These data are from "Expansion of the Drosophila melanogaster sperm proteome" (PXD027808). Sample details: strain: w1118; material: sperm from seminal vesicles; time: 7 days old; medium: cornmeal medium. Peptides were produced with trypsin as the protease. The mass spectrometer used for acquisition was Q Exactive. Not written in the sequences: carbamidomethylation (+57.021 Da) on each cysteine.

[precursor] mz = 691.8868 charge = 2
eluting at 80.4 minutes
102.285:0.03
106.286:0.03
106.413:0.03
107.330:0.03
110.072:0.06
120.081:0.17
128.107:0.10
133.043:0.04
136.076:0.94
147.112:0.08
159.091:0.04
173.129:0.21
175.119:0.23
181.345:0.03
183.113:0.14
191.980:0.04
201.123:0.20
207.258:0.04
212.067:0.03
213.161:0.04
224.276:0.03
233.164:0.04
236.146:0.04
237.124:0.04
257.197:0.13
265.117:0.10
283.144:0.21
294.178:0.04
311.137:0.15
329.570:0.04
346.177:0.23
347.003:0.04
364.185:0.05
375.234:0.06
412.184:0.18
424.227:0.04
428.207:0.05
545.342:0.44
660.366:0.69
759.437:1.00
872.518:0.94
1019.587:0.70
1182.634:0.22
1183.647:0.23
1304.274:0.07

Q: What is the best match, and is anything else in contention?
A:
1. VTYFLVDAVSIR (prob. 99%)

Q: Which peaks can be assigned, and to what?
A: 175.119 -> y1 +R, 375.234 -> y3 +SI, 545.342 -> y5 +AV, 660.366 -> y6 +D, 759.437 -> y7 +V, 872.518 -> y8 +L, 1019.587 -> y9 +F, 201.123 -> b2 +VT, 364.185 -> b3 +Y, 183.113 -> b2-H2O, 346.177 -> b3-H2O, 173.129 -> a2, 213.161 -> int(LV), 237.124 -> int(TY-CO), 265.117 -> int(TY), 283.144 -> int(YF-CO), 311.137 -> int(YF), 412.184 -> int(TYF), 120.081 -> F immonium, 136.076 -> Y immonium

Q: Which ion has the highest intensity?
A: Assignment for m/z 759.437: y7, i.e. the last 7 residues (VDAVSIR), charge 1+.

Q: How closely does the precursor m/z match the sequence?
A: Referenced to the computed m/z of 691.8876, the error is -1.1 ppm.

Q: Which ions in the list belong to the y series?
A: y1, y3, y5, y6, y7, y8 and y9.

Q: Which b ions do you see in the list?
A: b2 and b3.